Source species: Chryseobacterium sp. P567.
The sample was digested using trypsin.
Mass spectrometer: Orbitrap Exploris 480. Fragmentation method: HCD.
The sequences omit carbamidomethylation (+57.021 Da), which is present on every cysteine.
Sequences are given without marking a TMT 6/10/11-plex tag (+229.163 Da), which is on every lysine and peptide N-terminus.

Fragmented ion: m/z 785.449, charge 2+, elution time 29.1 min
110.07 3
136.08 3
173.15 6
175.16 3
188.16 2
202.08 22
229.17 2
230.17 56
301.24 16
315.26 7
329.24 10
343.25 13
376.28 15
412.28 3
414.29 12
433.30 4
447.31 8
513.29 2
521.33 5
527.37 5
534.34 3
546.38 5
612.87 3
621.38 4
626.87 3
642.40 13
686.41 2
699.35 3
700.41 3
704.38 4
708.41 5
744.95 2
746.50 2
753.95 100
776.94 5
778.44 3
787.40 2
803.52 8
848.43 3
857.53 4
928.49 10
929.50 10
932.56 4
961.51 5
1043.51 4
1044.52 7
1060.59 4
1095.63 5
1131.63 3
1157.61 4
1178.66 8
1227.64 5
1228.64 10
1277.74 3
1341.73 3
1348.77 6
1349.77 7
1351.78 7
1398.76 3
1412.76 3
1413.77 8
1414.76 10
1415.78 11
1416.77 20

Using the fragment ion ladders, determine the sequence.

For the precursor at m/z 785.449 in charge state 2+, the neutral mass is 1568.883 Da.

y ladder (C-terminus first), start = water + proton (19.018):
y1 376.28: +357.26 = K(+229.16)
y2 433.30: +57.02 = G
y3 534.34: +101.04 = T
y4 621.38: +87.04 = S
y5 708.41: +87.03 = S
y7 928.49: +220.08 = tentatively G + Y, order unknown
y8 1043.51: +115.02 = D
y10 1227.64: +184.13 = tentatively A + L/I, order unknown
What remains between the final y ion and the whole peptide (MH+)? 342.25 = L/I with the terminal +229.16

Start at 1.007 (a proton) and follow the b series from the N-terminus:
b1 343.25: +342.24 = L/I with the terminal +229.16
b2 414.29: +71.04 = A
b3 527.37: +113.08 = L/I
b4 642.40: +115.03 = D

Together the steps give LALD[220.08 Da]SSTGK, with each open stretch written as its mass. Leu and Ile weigh the same, so both are written L.

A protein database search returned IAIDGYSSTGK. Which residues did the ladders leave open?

220.08: GY, 220.085 by calculation
The peptide's calculated mass is 1568.882 Da.

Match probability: 0.99
Interpreted peaks:
ion	m/z
y1	376.28
y2	433.30
y3	534.34
y4	621.38
y5	708.41
y7	928.49
y8	1043.51
y10	1227.64
b1	343.25
b2	414.29
b3	527.37
b4	642.40
a1	315.26
imm. Y	136.08
tag ion	230.17
y7 isotope	929.50